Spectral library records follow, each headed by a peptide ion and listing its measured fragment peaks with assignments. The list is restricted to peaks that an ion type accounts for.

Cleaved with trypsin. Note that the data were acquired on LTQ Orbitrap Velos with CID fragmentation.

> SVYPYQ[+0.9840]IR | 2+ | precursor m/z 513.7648
<p m="159.11" h="20"/> [a2] <p m="175.12" h="1"/> [y1] <p m="187.11" h="15"/> [b2] <p m="288.20" h="3"/> [y2] <p m="339.18" h="2"/> [y5^2]
<p m="350.17" h="41"/> [b3] <p m="420.71" h="100"/> [y6^2] <p m="504.76" h="2"/> [parent-H2O^2] <p m="677.36" h="65"/> [y5] <p m="739.33" h="1"/> [b6]
<p m="840.42" h="79"/> [y6]
ID confidence: 95%

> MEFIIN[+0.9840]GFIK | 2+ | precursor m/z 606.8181
<p m="233.09" h="12"/> [a2] <p m="243.08" h="2"/> [b2-H2O] <p m="260.20" h="2"/> [y2] <p m="261.09" h="46"/> [b2] <p m="372.19" h="1"/> [internal EFI-H2O]
<p m="390.20" h="2"/> [internal EFI] <p m="407.26" h="3"/> [y3] <p m="408.16" h="41"/> [b3] <p m="464.29" h="3"/> [y4] <p m="476.78" h="9"/> [y8^2]
<p m="493.25" h="23"/> [a4] <p m="521.24" h="52"/> [b4] <p m="541.30" h="3"/> [y9^2] <p m="579.31" h="56"/> [y5] <p m="616.31" h="1"/> [b5-H2O]
<p m="634.32" h="26"/> [b5] <p m="692.40" h="100"/> [y6] <p m="749.35" h="2"/> [b6] <p m="805.48" h="34"/> [y7] <p m="952.55" h="96"/> [y8]
<p m="1066.52" h="7"/> [b9] <p m="1081.59" h="5"/> [y9]
ID confidence: 99%